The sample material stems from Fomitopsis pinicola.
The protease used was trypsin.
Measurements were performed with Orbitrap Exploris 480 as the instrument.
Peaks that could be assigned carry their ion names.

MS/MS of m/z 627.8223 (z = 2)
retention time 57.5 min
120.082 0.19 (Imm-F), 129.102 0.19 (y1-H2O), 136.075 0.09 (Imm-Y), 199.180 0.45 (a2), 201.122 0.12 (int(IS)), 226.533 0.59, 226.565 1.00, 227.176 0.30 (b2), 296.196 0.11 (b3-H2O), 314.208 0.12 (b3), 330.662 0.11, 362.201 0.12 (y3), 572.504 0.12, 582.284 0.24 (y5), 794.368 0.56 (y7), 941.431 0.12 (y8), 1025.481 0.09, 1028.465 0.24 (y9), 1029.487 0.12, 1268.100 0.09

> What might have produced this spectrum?
IISFPDGYNTK, probability 0.99

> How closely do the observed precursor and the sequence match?
The error is +0.7 ppm, given a calculated m/z of 627.8219.